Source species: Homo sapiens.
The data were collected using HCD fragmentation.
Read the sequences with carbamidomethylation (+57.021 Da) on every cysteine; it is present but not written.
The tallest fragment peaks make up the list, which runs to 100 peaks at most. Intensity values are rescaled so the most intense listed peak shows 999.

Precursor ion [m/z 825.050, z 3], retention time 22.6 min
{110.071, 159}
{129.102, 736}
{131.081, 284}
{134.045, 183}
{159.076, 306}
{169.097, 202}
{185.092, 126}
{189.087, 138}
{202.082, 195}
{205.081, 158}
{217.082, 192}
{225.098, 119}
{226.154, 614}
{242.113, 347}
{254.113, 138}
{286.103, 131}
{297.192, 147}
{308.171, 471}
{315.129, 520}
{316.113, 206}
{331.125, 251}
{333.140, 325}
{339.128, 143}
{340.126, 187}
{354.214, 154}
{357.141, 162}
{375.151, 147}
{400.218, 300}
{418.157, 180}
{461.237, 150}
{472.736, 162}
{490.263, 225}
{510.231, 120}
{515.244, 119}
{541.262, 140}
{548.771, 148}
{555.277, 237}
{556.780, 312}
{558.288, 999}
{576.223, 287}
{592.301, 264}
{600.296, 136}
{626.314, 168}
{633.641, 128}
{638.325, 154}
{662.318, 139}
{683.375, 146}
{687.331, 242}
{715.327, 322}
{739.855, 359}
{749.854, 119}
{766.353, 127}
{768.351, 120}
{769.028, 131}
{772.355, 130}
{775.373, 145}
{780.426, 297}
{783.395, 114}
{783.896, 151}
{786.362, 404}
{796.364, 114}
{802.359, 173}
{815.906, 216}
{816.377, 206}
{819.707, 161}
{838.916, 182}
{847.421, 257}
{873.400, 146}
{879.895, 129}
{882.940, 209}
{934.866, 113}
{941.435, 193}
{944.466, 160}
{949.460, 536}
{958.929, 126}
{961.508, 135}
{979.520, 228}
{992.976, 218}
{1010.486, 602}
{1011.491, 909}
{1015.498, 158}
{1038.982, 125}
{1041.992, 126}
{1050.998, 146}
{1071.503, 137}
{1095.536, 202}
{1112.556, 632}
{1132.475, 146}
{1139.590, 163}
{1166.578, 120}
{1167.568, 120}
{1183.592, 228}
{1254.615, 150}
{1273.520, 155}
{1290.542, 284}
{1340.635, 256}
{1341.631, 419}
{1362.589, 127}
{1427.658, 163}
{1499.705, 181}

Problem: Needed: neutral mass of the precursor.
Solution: 2472.128 Da, i.e. (m/z − 1.00728) × 3.

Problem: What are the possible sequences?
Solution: ASTDNSPSSKAEDAPAKEEPKQAD (99%)

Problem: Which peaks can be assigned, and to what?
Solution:
y1 134.045
y2 205.081
y3 333.140
y4 461.237
y5 558.288
y6 687.331
y7 816.377
y8 944.466
y8^2 472.736
y9 1015.498
y10 1112.556
y10^2 556.780
y11 1183.592
y11^2 592.301
y13 1427.658
y14^2 749.854
y18^2 949.460
y19^2 992.976
y22^3 772.355
b2 159.076
b4 375.151
b6 576.223
b13 1290.542
y3-18 315.129
y3-17 316.113
y5-17 541.262
y10-17 1095.536
b3-18 242.113
b4-18 357.141
b13-17 1273.520
a2 131.081
internal PAK 297.192
internal TDN 331.125
internal PKQ 354.214
internal PSSK 400.218
internal STDN 418.157
internal PAKEE 555.277
internal PSSKAE 600.296